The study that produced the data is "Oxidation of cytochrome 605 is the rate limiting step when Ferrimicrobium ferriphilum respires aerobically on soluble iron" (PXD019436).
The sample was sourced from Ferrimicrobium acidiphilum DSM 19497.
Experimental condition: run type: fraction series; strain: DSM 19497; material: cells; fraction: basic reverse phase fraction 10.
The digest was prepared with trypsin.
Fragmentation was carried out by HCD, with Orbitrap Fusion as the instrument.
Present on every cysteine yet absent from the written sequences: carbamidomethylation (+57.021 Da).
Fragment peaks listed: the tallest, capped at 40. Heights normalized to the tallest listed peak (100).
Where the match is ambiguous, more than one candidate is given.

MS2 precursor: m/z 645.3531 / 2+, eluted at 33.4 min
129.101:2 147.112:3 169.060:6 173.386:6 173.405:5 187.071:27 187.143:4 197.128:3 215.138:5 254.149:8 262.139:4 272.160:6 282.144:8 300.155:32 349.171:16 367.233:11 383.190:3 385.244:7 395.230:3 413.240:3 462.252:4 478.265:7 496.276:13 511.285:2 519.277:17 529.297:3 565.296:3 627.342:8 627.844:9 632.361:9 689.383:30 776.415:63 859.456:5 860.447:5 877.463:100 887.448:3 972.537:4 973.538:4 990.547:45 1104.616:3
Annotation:
* 877.463 = y9
* 776.415 = y8
* 990.547 = y10
* 300.155 = b3
* 689.383 = y7
* 187.071 = b2
* 519.277 = y5
* 349.171 = y3
* 496.276 = b5-H2O
* 632.361 = y6
* 282.144 = b3-H2O
* 385.244 = a4
* 169.060 = b2-H2O
* 272.160 = a3
* 859.456 = y9-H2O
* 215.138 = int(LT)
* 262.139 = y2
* 462.252 = y4
* 187.143 = int(LT-CO)
* 972.537 = y10-H2O
* 395.230 = b4-H2O
* 197.128 = int(LT-H2O)
* 147.112 = y1
* 413.240 = b4
* 129.101 = y1-H2O
Assignment: EGLLTSGLGLSDK, 99%
Mods: none
Molecular formula: C55H96N14O21
Monoisotopic mass: 1288.6874 Da
Explained intensity: 84%
Bonds covered: 11 of 12
Protein match: Uncharacterized protein (FEAC_09110, A0A0D8FW20)
Position in protein: 219-231
Protein's organism: Ferrimicrobium acidiphilum
Precursor neutral mass: 1288.692 Da